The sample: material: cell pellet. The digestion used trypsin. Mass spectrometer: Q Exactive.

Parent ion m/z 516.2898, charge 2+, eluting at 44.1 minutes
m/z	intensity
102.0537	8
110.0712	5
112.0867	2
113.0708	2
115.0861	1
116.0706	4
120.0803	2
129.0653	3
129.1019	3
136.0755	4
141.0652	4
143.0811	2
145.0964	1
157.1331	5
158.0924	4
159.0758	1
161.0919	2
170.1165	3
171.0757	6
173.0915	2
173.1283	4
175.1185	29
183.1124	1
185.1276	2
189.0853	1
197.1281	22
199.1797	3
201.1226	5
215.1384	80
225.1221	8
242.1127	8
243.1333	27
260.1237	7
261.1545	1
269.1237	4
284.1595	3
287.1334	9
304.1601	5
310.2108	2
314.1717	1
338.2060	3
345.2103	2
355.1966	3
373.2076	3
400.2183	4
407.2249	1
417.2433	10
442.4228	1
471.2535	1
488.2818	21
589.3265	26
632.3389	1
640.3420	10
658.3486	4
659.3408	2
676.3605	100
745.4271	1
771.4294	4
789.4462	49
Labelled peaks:
175.1185  y1 +R
304.1601  y2 +E
417.2433  y3 +I
488.2818  y4 +A
589.3265  y5 +T
676.3605  y6 +S
789.4462  y7 +I
243.1333  b2 +EL
158.0924  y1-NH3
287.1334  y2-NH3
400.2183  y3-NH3
471.2535  y4-NH3
658.3486  y6-H2O
659.3408  y6-NH3
771.4294  y7-H2O
225.1221  b2-H2O
338.2060  b3-H2O
102.0537  a1
215.1384  a2
145.0964  int(TA-CO)
157.1331  int(AI-CO)
161.0919  int(ST-CO)
171.0757  int(ST-H2O)
173.0915  int(TA)
173.1283  int(IS-CO)
183.1124  int(IS-H2O)
185.1276  int(AI)
189.0853  int(ST)
201.1226  int(IS)
242.1127  int(STA-H2O)
260.1237  int(STA)
314.1717  int(AIE)
373.2076  int(ISTA)
112.0867  immonium R-NH3
Top hit: ELISTAIER
Confidence: almost certain
Mods: none
Precursor mass error: -0.8 ppm
Backbone bonds with an ion: 7 of 8
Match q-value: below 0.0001